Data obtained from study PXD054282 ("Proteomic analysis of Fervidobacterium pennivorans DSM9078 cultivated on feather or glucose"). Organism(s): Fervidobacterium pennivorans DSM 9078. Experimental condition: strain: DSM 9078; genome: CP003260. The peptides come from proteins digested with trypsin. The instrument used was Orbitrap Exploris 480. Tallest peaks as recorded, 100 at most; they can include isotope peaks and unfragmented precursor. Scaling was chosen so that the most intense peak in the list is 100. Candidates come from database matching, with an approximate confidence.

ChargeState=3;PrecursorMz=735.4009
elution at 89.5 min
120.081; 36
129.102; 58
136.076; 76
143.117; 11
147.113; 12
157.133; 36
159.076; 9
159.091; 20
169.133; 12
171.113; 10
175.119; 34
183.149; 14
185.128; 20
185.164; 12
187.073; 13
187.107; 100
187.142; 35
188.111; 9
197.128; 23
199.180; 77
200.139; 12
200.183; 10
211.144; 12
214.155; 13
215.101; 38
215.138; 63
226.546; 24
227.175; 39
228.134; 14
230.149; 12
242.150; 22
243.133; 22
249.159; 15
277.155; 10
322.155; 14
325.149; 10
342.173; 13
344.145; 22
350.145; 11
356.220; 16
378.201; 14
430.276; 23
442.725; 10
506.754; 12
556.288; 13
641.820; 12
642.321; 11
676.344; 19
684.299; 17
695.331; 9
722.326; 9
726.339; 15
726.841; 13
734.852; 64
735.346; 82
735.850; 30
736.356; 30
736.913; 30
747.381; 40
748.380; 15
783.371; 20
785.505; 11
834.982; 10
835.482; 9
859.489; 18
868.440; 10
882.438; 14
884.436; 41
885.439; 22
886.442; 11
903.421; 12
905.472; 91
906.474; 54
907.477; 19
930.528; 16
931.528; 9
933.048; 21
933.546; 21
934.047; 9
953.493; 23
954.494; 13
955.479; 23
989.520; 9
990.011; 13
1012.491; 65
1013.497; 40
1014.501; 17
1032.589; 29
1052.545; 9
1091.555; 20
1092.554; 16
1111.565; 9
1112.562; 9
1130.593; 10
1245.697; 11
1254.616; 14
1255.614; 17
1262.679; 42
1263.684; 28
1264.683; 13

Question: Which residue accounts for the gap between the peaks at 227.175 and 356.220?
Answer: The gap is 129.045, which matches glutamate (E), residue mass 129.043.

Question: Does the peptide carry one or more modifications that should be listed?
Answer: No modifications to list.

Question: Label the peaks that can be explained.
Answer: 147.113: y1 +K, 684.299: y5, 783.371: y6 +V, 882.438: y7 +V, 953.493: y8 +A, 1052.545: y9 +V, 1262.679: y11 +PI, 868.440: y15++, 989.520: y17++ +EI, 227.175: b2 +II, 356.220: b3 +E, 129.102: y1-H2O, 199.180: a2, 136.076: Imm-Y, 200.183: a2 iso1, 954.494: y8 iso1, 1263.684: y11 iso1, 1264.683: y11 iso2

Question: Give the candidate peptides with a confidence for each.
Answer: IIEIDETKPIVAVVMDQYK
Match confidence: 99%

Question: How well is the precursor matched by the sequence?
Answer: We calculate m/z 735.4009, so the error is -0.1 ppm.

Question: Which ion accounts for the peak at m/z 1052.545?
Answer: Peak at m/z 1052.545, assigned y9: the last 9 residues (VAVVMDQYK), charge 1+.

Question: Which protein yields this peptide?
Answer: Uncharacterized protein (Ferpe_1807, H9UEB7), residues 98 to 116.